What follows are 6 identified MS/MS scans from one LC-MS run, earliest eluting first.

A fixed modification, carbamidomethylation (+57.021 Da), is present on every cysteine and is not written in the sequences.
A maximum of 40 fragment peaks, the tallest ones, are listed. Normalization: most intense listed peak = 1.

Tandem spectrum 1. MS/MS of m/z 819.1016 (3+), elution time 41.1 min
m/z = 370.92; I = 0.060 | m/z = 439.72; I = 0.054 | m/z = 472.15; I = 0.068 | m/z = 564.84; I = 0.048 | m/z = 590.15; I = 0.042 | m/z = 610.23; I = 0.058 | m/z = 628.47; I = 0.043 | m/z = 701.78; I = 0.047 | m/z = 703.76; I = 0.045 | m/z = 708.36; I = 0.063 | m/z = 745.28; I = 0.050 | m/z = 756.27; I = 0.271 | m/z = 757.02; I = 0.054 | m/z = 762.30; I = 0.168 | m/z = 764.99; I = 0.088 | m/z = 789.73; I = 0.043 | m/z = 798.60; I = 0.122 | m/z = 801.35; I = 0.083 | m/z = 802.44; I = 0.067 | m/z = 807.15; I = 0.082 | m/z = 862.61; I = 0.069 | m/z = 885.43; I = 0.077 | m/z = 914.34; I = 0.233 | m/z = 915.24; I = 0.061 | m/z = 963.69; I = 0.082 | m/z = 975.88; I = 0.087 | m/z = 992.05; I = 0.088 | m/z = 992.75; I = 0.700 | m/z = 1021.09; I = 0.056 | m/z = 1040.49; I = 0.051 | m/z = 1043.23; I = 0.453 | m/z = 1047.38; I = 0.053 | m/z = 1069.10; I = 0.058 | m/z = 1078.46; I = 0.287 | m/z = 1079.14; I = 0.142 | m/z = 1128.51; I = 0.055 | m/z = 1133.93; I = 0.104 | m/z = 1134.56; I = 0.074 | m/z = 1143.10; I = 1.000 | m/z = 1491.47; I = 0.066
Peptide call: AVEATGVDAILSVTPYYNKTSQK
Est. probability: 0.90
Modified residues: none | Monoisotopic mass: 2454.2642 Da | Mass error: +7.6 ppm | From protein: 4-hydroxy-tetrahydrodipicolinate synthase (dapA, A0A2T5IHH5)
Ion assignments:
m/z = 370.92; I = 0.060; ion = unknown | m/z = 439.72; I = 0.054; ion = unknown | m/z = 472.15; I = 0.068; ion = b5 | m/z = 564.84; I = 0.048; ion = unknown | m/z = 590.15; I = 0.042; ion = unknown | m/z = 610.23; I = 0.058; ion = unknown | m/z = 628.47; I = 0.043; ion = b7 | m/z = 701.78; I = 0.047; ion = unknown | m/z = 703.76; I = 0.045; ion = unknown | m/z = 708.36; I = 0.063; ion = y12^2 | m/z = 745.28; I = 0.050; ion = unknown | m/z = 756.27; I = 0.271; ion = unknown | m/z = 757.02; I = 0.054; ion = unknown | m/z = 762.30; I = 0.168; ion = unknown | m/z = 764.99; I = 0.088; ion = y13^2 | m/z = 789.73; I = 0.043; ion = unknown | m/z = 798.60; I = 0.122; ion = unknown | m/z = 801.35; I = 0.083; ion = unknown | m/z = 802.44; I = 0.067; ion = unknown | m/z = 807.15; I = 0.082; ion = unknown | m/z = 862.61; I = 0.069; ion = unknown | m/z = 885.43; I = 0.077; ion = unknown | m/z = 914.34; I = 0.233; ion = y16^2 | m/z = 915.24; I = 0.061; ion = unknown | m/z = 963.69; I = 0.082; ion = unknown | m/z = 975.88; I = 0.087; ion = unknown | m/z = 992.05; I = 0.088; ion = unknown | m/z = 992.75; I = 0.700; ion = y18^2 | m/z = 1021.09; I = 0.056; ion = unknown | m/z = 1040.49; I = 0.051; ion = b11 | m/z = 1043.23; I = 0.453; ion = y19^2 | m/z = 1047.38; I = 0.053; ion = unknown | m/z = 1069.10; I = 0.058; ion = unknown | m/z = 1078.46; I = 0.287; ion = y20^2 | m/z = 1079.14; I = 0.142; ion = unknown | m/z = 1128.51; I = 0.055; ion = y9 | m/z = 1133.93; I = 0.104; ion = unknown | m/z = 1134.56; I = 0.074; ion = unknown | m/z = 1143.10; I = 1.000; ion = y21^2 | m/z = 1491.47; I = 0.066; ion = unknown

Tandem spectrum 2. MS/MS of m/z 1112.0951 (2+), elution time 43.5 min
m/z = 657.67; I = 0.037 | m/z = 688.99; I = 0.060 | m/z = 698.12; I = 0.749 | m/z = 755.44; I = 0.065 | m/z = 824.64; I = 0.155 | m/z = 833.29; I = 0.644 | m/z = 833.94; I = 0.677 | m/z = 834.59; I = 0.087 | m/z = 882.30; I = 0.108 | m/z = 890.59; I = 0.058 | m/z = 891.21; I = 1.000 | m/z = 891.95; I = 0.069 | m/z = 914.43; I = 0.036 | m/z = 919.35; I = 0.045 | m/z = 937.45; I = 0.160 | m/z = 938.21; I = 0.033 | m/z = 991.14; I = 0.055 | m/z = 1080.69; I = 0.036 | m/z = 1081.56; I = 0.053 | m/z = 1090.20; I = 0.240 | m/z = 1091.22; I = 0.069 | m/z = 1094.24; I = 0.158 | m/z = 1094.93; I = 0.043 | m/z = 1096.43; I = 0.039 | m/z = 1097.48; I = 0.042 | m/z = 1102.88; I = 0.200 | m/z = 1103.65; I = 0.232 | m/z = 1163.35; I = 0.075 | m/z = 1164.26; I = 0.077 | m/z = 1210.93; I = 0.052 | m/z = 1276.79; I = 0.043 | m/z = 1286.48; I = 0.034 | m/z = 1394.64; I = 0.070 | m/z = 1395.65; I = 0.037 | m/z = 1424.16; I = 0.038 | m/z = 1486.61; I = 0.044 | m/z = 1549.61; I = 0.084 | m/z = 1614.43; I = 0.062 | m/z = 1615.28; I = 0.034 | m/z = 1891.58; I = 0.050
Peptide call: LTIDDVGDTISRGGTILYSAR
Est. probability: 0.90
Modified residues: none | Monoisotopic mass: 2222.1543 Da | Mass error: +9.6 ppm | From protein: ATP-dependent 6-phosphofructokinase (pfkA, A0A2T5ILH8)
Ion assignments:
m/z = 657.67; I = 0.037; ion = unknown | m/z = 688.99; I = 0.060; ion = unknown | m/z = 698.12; I = 0.749; ion = y13^2 | m/z = 755.44; I = 0.065; ion = y14^2 | m/z = 824.64; I = 0.155; ion = y16-18^2 | m/z = 833.29; I = 0.644; ion = unknown | m/z = 833.94; I = 0.677; ion = y16^2 | m/z = 834.59; I = 0.087; ion = unknown | m/z = 882.30; I = 0.108; ion = y17-18^2 or y17-17^2 | m/z = 890.59; I = 0.058; ion = unknown | m/z = 891.21; I = 1.000; ion = y17^2 | m/z = 891.95; I = 0.069; ion = unknown | m/z = 914.43; I = 0.036; ion = unknown | m/z = 919.35; I = 0.045; ion = y9-18 | m/z = 937.45; I = 0.160; ion = y9 | m/z = 938.21; I = 0.033; ion = unknown | m/z = 991.14; I = 0.055; ion = unknown | m/z = 1080.69; I = 0.036; ion = unknown | m/z = 1081.56; I = 0.053; ion = unknown | m/z = 1090.20; I = 0.240; ion = unknown | m/z = 1091.22; I = 0.069; ion = unknown | m/z = 1094.24; I = 0.158; ion = unknown | m/z = 1094.93; I = 0.043; ion = unknown | m/z = 1096.43; I = 0.039; ion = unknown | m/z = 1097.48; I = 0.042; ion = unknown | m/z = 1102.88; I = 0.200; ion = precursor-18^2 | m/z = 1103.65; I = 0.232; ion = unknown | m/z = 1163.35; I = 0.075; ion = unknown | m/z = 1164.26; I = 0.077; ion = unknown | m/z = 1210.93; I = 0.052; ion = unknown | m/z = 1276.79; I = 0.043; ion = y12-17 | m/z = 1286.48; I = 0.034; ion = b12 | m/z = 1394.64; I = 0.070; ion = y13 | m/z = 1395.65; I = 0.037; ion = y13 13C | m/z = 1424.16; I = 0.038; ion = unknown | m/z = 1486.61; I = 0.044; ion = unknown | m/z = 1549.61; I = 0.084; ion = y15-17 | m/z = 1614.43; I = 0.062; ion = unknown | m/z = 1615.28; I = 0.034; ion = unknown | m/z = 1891.58; I = 0.050; ion = unknown

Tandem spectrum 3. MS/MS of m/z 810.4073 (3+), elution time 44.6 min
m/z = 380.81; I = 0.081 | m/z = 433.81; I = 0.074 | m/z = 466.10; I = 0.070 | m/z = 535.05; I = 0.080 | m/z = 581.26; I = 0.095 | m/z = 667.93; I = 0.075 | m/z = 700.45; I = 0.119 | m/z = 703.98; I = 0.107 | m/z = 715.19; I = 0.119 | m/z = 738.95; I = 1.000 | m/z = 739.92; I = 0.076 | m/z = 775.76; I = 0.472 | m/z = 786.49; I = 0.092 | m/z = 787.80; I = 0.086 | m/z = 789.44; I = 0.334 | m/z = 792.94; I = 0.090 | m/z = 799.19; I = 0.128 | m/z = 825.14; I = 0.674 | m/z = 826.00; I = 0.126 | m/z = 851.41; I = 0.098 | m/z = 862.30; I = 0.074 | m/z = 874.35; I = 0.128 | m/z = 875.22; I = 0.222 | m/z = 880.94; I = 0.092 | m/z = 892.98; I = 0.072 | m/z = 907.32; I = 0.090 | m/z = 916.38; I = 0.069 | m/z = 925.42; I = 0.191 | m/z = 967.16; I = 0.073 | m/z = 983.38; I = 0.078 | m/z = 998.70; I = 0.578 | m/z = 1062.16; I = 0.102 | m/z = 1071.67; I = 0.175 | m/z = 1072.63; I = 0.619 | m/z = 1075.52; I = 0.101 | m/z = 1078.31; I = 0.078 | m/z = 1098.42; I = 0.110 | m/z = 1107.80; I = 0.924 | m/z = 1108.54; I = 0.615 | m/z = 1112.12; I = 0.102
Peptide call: SQAM[Oxidation]M[Oxidation]TVVSQTEIAKDIFELR
Est. probability: 0.90
Modified residues: oxidation on M4 and oxidation on M5 | Monoisotopic mass: 2428.1978 Da | Mass error: +0.9 ppm | From protein: Dihydroorotate dehydrogenase B (NAD(+)), electron transfer subunit (pyrK, A0A2T5IL16)
Ion assignments:
m/z = 380.81; I = 0.081; ion = unknown | m/z = 433.81; I = 0.074; ion = unknown | m/z = 466.10; I = 0.070; ion = unknown | m/z = 535.05; I = 0.080; ion = unknown | m/z = 581.26; I = 0.095; ion = b5 | m/z = 667.93; I = 0.075; ion = y11^2 | m/z = 700.45; I = 0.119; ion = unknown | m/z = 703.98; I = 0.107; ion = unknown | m/z = 715.19; I = 0.119; ion = y18^3 | m/z = 738.95; I = 1.000; ion = y19^3 | m/z = 739.92; I = 0.076; ion = unknown | m/z = 775.76; I = 0.472; ion = y13^2 | m/z = 786.49; I = 0.092; ion = unknown | m/z = 787.80; I = 0.086; ion = unknown | m/z = 789.44; I = 0.334; ion = unknown | m/z = 792.94; I = 0.090; ion = unknown | m/z = 799.19; I = 0.128; ion = unknown | m/z = 825.14; I = 0.674; ion = y14^2 | m/z = 826.00; I = 0.126; ion = unknown | m/z = 851.41; I = 0.098; ion = unknown | m/z = 862.30; I = 0.074; ion = b8-18 | m/z = 874.35; I = 0.128; ion = y15^2 | m/z = 875.22; I = 0.222; ion = unknown | m/z = 880.94; I = 0.092; ion = unknown | m/z = 892.98; I = 0.072; ion = unknown | m/z = 907.32; I = 0.090; ion = unknown | m/z = 916.38; I = 0.069; ion = unknown | m/z = 925.42; I = 0.191; ion = unknown | m/z = 967.16; I = 0.073; ion = unknown | m/z = 983.38; I = 0.078; ion = unknown | m/z = 998.70; I = 0.578; ion = y17^2 | m/z = 1062.16; I = 0.102; ion = unknown | m/z = 1071.67; I = 0.175; ion = b19^2 | m/z = 1072.63; I = 0.619; ion = unknown | m/z = 1075.52; I = 0.101; ion = unknown | m/z = 1078.31; I = 0.078; ion = unknown | m/z = 1098.42; I = 0.110; ion = unknown | m/z = 1107.80; I = 0.924; ion = y19^2 | m/z = 1108.54; I = 0.615; ion = unknown | m/z = 1112.12; I = 0.102; ion = unknown

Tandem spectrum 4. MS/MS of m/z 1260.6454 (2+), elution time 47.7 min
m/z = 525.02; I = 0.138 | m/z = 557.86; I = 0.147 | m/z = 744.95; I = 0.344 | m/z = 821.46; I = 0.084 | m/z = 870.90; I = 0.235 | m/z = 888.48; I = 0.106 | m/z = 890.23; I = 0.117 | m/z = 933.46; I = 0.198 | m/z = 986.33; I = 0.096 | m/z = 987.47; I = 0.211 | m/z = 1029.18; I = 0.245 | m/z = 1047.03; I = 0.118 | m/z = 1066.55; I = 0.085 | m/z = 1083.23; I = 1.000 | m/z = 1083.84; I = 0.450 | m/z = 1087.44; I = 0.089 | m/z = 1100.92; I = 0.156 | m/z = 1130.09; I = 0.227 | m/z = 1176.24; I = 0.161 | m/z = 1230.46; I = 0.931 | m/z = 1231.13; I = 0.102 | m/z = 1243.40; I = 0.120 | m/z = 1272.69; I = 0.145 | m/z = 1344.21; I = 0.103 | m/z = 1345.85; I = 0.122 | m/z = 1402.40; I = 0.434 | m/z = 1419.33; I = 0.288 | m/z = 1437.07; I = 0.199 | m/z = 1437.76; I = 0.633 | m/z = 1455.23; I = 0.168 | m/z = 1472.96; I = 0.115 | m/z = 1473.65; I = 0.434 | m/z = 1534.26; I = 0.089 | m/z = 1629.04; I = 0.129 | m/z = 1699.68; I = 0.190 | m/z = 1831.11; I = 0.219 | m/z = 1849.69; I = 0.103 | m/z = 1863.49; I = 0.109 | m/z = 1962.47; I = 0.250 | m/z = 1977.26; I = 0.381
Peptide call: ATIQEDYLLENFPDAEIQSVPK
Est. probability: 0.90
Modified residues: none | Monoisotopic mass: 2519.2431 Da | Mass error: +13.1 ppm | From protein: Amino acid ABC transporter substrate-binding protein (PAAT family) (C8U37_11459, A0A2T5IHJ0)
Ion assignments:
m/z = 525.02; I = 0.138; ion = b5-18 | m/z = 557.86; I = 0.147; ion = y5 | m/z = 744.95; I = 0.344; ion = unknown | m/z = 821.46; I = 0.084; ion = b7 | m/z = 870.90; I = 0.235; ion = unknown | m/z = 888.48; I = 0.106; ion = unknown | m/z = 890.23; I = 0.117; ion = unknown | m/z = 933.46; I = 0.198; ion = unknown | m/z = 986.33; I = 0.096; ion = y9 | m/z = 987.47; I = 0.211; ion = unknown | m/z = 1029.18; I = 0.245; ion = b9-18 | m/z = 1047.03; I = 0.118; ion = unknown | m/z = 1066.55; I = 0.085; ion = unknown | m/z = 1083.23; I = 1.000; ion = y10 | m/z = 1083.84; I = 0.450; ion = unknown | m/z = 1087.44; I = 0.089; ion = unknown | m/z = 1100.92; I = 0.156; ion = unknown | m/z = 1130.09; I = 0.227; ion = unknown | m/z = 1176.24; I = 0.161; ion = b10 | m/z = 1230.46; I = 0.931; ion = y11 | m/z = 1231.13; I = 0.102; ion = unknown | m/z = 1243.40; I = 0.120; ion = unknown | m/z = 1272.69; I = 0.145; ion = unknown | m/z = 1344.21; I = 0.103; ion = y12 | m/z = 1345.85; I = 0.122; ion = unknown | m/z = 1402.40; I = 0.434; ion = unknown | m/z = 1419.33; I = 0.288; ion = b12-18 | m/z = 1437.07; I = 0.199; ion = unknown | m/z = 1437.76; I = 0.633; ion = b12 | m/z = 1455.23; I = 0.168; ion = unknown | m/z = 1472.96; I = 0.115; ion = unknown | m/z = 1473.65; I = 0.434; ion = y13 | m/z = 1534.26; I = 0.089; ion = unknown | m/z = 1629.04; I = 0.129; ion = unknown | m/z = 1699.68; I = 0.190; ion = y15 | m/z = 1831.11; I = 0.219; ion = unknown | m/z = 1849.69; I = 0.103; ion = b16 | m/z = 1863.49; I = 0.109; ion = unknown | m/z = 1962.47; I = 0.250; ion = unknown | m/z = 1977.26; I = 0.381; ion = unknown

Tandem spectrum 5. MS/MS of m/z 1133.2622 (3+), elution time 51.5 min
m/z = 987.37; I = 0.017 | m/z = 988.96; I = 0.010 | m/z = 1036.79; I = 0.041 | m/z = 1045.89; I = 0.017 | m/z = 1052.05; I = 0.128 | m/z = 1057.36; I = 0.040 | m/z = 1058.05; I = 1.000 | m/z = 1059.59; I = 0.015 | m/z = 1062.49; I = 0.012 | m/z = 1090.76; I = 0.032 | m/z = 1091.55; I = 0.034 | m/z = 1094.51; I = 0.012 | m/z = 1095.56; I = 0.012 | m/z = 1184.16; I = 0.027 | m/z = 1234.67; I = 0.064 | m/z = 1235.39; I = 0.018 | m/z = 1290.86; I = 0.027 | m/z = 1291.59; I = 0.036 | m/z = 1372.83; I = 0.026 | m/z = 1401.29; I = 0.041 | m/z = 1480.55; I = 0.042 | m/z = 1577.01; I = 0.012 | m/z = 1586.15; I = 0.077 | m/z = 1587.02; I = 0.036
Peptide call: ILPDGTGYLTDAGM[Oxidation]TGAYDSILGVEKEIIIQK
Est. probability: 0.90
Modified residues: oxidation on M14 | Monoisotopic mass: 3396.7374 Da | Mass error: +8.0 ppm | From protein: Metallophosphoesterase (C8U37_10740, A0A2T5ILI5)
Ion assignments:
m/z = 987.37; I = 0.017; ion = unknown | m/z = 988.96; I = 0.010; ion = unknown | m/z = 1036.79; I = 0.041; ion = unknown | m/z = 1045.89; I = 0.017; ion = unknown | m/z = 1052.05; I = 0.128; ion = y30-18^3 | m/z = 1057.36; I = 0.040; ion = unknown | m/z = 1058.05; I = 1.000; ion = y30^3 | m/z = 1059.59; I = 0.015; ion = unknown | m/z = 1062.49; I = 0.012; ion = unknown | m/z = 1090.76; I = 0.032; ion = unknown | m/z = 1091.55; I = 0.034; ion = y20^2 | m/z = 1094.51; I = 0.012; ion = unknown | m/z = 1095.56; I = 0.012; ion = unknown | m/z = 1184.16; I = 0.027; ion = y22^2 | m/z = 1234.67; I = 0.064; ion = y23^2 | m/z = 1235.39; I = 0.018; ion = unknown | m/z = 1290.86; I = 0.027; ion = unknown | m/z = 1291.59; I = 0.036; ion = unknown | m/z = 1372.83; I = 0.026; ion = y25^2 | m/z = 1401.29; I = 0.041; ion = y26^2 | m/z = 1480.55; I = 0.042; ion = y28^2 | m/z = 1577.01; I = 0.012; ion = unknown | m/z = 1586.15; I = 0.077; ion = y30^2 | m/z = 1587.02; I = 0.036; ion = unknown

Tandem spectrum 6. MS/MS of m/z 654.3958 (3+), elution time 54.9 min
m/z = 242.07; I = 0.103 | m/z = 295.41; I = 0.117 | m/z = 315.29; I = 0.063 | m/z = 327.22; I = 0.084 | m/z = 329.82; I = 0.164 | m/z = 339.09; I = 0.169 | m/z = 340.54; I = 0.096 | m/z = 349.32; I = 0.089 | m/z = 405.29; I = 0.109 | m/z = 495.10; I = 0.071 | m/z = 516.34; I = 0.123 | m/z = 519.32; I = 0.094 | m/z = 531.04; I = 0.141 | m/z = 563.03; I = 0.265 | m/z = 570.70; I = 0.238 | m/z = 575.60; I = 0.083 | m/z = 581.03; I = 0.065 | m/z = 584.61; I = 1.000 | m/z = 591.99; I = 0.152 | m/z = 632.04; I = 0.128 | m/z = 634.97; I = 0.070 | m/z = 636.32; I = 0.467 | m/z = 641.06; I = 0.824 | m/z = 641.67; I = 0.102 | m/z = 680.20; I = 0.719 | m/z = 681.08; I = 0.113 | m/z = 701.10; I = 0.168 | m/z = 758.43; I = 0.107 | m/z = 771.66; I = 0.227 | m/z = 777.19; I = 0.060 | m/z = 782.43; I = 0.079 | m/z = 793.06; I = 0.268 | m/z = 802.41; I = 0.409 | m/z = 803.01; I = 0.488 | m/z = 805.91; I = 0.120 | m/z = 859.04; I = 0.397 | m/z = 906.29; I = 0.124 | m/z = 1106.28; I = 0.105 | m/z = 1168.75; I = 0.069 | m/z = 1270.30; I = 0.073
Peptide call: IGVHPIM[Oxidation]GSFLLPLILPK
Est. probability: 0.90
Modified residues: oxidation on M7 | Monoisotopic mass: 1960.1584 Da | Mass error: +3.7 ppm | From protein: LysR family transcriptional regulator (C8U37_12821, A0A2T5I9I6)
Ion assignments:
m/z = 242.07; I = 0.103; ion = a3 | m/z = 295.41; I = 0.117; ion = unknown | m/z = 315.29; I = 0.063; ion = unknown | m/z = 327.22; I = 0.084; ion = unknown | m/z = 329.82; I = 0.164; ion = unknown | m/z = 339.09; I = 0.169; ion = y3-18 | m/z = 340.54; I = 0.096; ion = y6^2 | m/z = 349.32; I = 0.089; ion = unknown | m/z = 405.29; I = 0.109; ion = unknown | m/z = 495.10; I = 0.071; ion = unknown | m/z = 516.34; I = 0.123; ion = unknown | m/z = 519.32; I = 0.094; ion = unknown | m/z = 531.04; I = 0.141; ion = unknown | m/z = 563.03; I = 0.265; ion = unknown | m/z = 570.70; I = 0.238; ion = y10^2 | m/z = 575.60; I = 0.083; ion = b11-18^2 | m/z = 581.03; I = 0.065; ion = unknown | m/z = 584.61; I = 1.000; ion = b11^2 | m/z = 591.99; I = 0.152; ion = unknown | m/z = 632.04; I = 0.128; ion = b12-18^2 | m/z = 634.97; I = 0.070; ion = unknown | m/z = 636.32; I = 0.467; ion = unknown | m/z = 641.06; I = 0.824; ion = b12^2 | m/z = 641.67; I = 0.102; ion = unknown | m/z = 680.20; I = 0.719; ion = y6 | m/z = 681.08; I = 0.113; ion = y6 13C | m/z = 701.10; I = 0.168; ion = unknown | m/z = 758.43; I = 0.107; ion = unknown | m/z = 771.66; I = 0.227; ion = unknown | m/z = 777.19; I = 0.060; ion = unknown | m/z = 782.43; I = 0.079; ion = unknown | m/z = 793.06; I = 0.268; ion = y7 or a8 | m/z = 802.41; I = 0.409; ion = unknown | m/z = 803.01; I = 0.488; ion = b15^2 | m/z = 805.91; I = 0.120; ion = unknown | m/z = 859.04; I = 0.397; ion = b16^2 | m/z = 906.29; I = 0.124; ion = y8 | m/z = 1106.28; I = 0.105; ion = unknown | m/z = 1168.75; I = 0.069; ion = unknown | m/z = 1270.30; I = 0.073; ion = unknown

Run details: Species of origin: Trichococcus patagoniensis. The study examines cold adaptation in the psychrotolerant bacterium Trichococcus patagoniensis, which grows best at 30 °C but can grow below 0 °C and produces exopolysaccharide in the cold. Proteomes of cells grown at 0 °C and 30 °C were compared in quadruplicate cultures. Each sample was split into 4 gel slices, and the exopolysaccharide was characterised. The digesting enzyme was trypsin. Data were collected with CID fragmentation on LTQ Orbitrap. Fragments were measured at unit resolution, so match them within 0.5 m/z.